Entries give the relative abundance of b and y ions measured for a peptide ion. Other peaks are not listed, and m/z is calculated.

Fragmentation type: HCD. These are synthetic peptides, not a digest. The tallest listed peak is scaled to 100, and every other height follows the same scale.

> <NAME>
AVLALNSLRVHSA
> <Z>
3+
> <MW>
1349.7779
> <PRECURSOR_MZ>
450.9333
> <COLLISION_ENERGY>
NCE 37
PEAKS
171.113/63.0 <b_2>
177.087/24.0 <y_2>
284.197/9.0 <b_3>
314.146/19.0 <y_3>
413.214/3.0 <y_4>
442.241/12.0 <y_8++>
498.783/11.0 <y_9++>
534.301/12.0 <y_10++>
569.315/15.0 <y_5>
590.844/4.0 <y_11++>
640.378/3.0 <y_12++>
682.399/21.0 <y_6>
769.432/57.0 <y_7>
883.474/100.0 <y_8>
996.559/37.0 <y_9>
1067.596/20.0 <y_10>

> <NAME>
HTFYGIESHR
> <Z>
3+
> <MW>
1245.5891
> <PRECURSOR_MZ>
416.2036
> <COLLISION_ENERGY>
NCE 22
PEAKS
156.593/2.0 <y_2++>
175.119/8.0 <y_1>
200.109/10.0 <y_3++>
239.114/10.0 <b_2>
264.630/18.0 <y_4++>
275.126/2.0 <b_4++>
303.637/7.0 <b_5++>
312.178/9.0 <y_2>
321.172/10.0 <y_5++>
349.683/7.0 <y_6++>
360.179/2.0 <b_6++>
386.182/10.0 <b_3>
399.210/57.0 <y_3>
424.701/2.0 <b_7++>
431.214/5.0 <y_7++>
468.217/1.0 <b_8++>
504.749/6.0 <y_8++>
528.253/100.0 <y_4>
536.746/2.0 <b_9++>
549.246/7.0 <b_4>
555.272/10.0 <y_9++>
606.267/84.0 <b_5>
641.337/6.0 <y_5>
698.358/10.0 <y_6>
719.351/20.0 <b_6>
848.394/3.0 <b_7>
861.421/3.0 <y_7>

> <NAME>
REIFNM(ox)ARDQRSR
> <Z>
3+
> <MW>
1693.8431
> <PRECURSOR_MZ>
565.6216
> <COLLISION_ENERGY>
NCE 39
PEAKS
175.119/100.0 <y_1>
262.151/29.4 <y_2>
273.655/64.7 <b_4++>
286.151/17.7 <b_2>
331.172/17.7 <y_5++>
399.235/29.4 <b_3>
444.742/23.5 <y_7++>
546.311/82.4 <y_4>
575.277/23.5 <b_9++>
660.346/47.1 <b_5>
661.338/23.5 <y_5>
705.357/5.9 <y_11++>
769.878/11.8 <y_12++>

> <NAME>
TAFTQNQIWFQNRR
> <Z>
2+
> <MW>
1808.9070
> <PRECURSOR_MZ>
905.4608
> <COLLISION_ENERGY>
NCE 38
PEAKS
173.092/80.6 <b_2>
175.119/100.0 <y_1>
320.160/38.9 <b_3>
331.220/12.5 <y_2>
421.208/22.2 <b_4>
445.263/11.1 <y_3>
549.267/9.7 <b_5>
574.310/9.7 <y_8++>
631.331/13.9 <y_9++>
695.360/11.1 <y_10++>
720.390/16.7 <y_5>
745.884/22.2 <y_11++>
791.368/15.3 <b_7>
819.418/18.1 <y_12++>
854.937/13.9 <y_13++>
906.469/20.8 <y_6>
1019.553/11.1 <y_7>
1261.655/11.1 <y_9>

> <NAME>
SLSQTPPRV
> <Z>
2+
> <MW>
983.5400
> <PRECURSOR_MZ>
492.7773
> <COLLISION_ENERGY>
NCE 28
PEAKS
201.123/35.0 <b_2>
234.650/4.0 <y_4++>
274.187/2.0 <y_2>
288.155/8.0 <b_3>
349.203/2.0 <y_6++>
371.240/6.0 <y_3>
392.719/4.0 <y_7++>
416.214/3.0 <b_4>
434.238/1.0 <b_8++>
449.261/1.0 <y_8++>
468.293/100.0 <y_4>
517.262/8.0 <b_5>
569.341/69.0 <y_5>
697.399/22.0 <y_6>
784.431/86.0 <y_7>

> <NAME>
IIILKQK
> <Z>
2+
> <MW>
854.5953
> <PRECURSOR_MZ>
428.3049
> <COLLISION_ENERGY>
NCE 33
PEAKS
147.113/10.0 <y_1>
227.175/48.0 <b_2>
275.171/34.0 <y_2>
315.221/6.0 <y_5++>
340.259/7.0 <b_3>
371.763/8.0 <y_6++>
403.266/44.0 <y_3>
516.350/48.0 <y_4>
629.434/100.0 <y_5>
742.519/27.0 <y_6>

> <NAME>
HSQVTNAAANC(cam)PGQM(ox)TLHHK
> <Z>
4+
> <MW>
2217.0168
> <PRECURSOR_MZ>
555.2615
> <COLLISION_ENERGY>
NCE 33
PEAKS
147.113/10.0 <y_1>
225.098/16.0 <b_2>
277.140/36.0 <b_5++>
284.172/33.0 <y_2>
334.162/9.0 <b_6++>
353.157/47.0 <b_3>
369.680/67.0 <b_7++>
405.199/7.0 <b_8++>
421.231/38.0 <y_3>
452.225/76.0 <b_4>
455.732/3.0 <y_7++>
484.243/10.0 <y_8++>
532.769/100.0 <y_9++>
553.273/14.0 <b_5>
555.924/2.0 <y_15+++>
612.784/39.0 <y_10++>
635.362/9.0 <y_5>
665.316/9.0 <y_18+++>
667.316/79.0 <b_6>
669.806/29.0 <y_11++>
705.324/44.0 <y_12++>
738.353/62.0 <b_7>
740.843/33.0 <y_13++>
776.361/10.0 <y_14++>
782.398/13.0 <y_6>
809.390/16.0 <b_8>
833.383/14.0 <y_15++>
880.427/4.0 <b_9>
910.456/3.0 <y_7>
967.478/13.0 <y_8>
1064.531/68.0 <y_9>
1224.561/3.0 <y_10>